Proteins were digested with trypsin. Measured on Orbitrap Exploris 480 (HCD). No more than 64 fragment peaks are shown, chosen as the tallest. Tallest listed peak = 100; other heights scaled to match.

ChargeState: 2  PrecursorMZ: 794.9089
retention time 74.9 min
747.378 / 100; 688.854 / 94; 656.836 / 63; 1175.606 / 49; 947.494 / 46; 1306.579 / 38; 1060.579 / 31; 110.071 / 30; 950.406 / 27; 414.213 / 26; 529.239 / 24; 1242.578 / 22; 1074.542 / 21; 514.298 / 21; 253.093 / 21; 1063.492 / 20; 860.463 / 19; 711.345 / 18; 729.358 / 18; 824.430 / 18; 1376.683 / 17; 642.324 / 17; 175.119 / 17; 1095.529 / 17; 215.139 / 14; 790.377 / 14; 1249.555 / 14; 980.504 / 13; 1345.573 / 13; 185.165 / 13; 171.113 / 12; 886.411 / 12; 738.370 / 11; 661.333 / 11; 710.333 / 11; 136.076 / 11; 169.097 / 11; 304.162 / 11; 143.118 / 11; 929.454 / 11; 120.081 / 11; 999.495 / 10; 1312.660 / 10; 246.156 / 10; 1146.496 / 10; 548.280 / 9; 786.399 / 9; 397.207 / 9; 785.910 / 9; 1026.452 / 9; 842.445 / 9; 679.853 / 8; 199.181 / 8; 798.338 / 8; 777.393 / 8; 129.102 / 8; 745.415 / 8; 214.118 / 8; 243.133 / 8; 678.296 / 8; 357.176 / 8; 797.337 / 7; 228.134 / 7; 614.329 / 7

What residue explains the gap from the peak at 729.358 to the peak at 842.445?
The match is leucine or isoleucine (L/I): gap 113.087, residue mass 113.084.

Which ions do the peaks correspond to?
175.119 y1; 246.156 y2; 747.378 y7; 860.463 y8; 947.494 y9; 1060.579 y10; 1175.606 y11; 1312.660 y12; 656.836 y12(2+); 738.370 y13(2+); 414.213 b3; 529.239 b4; 642.324 b5; 729.358 b6; 842.445 b7; 711.345 b6-H2O; 824.430 b7-H2O; 614.329 a5; 785.910 prec-H2O(2+); 786.399 prec-NH3(2+); 253.093 internal HD; 110.071 H immonium; 120.081 F immonium; 136.076 Y immonium

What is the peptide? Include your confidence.
IYHDLSIPGFAEAR - 99%
Likely interfering peptide: GLIGGELC(cam)EM(ox)PLER (2+), giving 171.113 b2; 304.162 y2; 514.298 y4; 661.333 y5; 790.377 y6; 950.406 y7; 1063.492 y8; 1249.555 y10; 1306.579 y11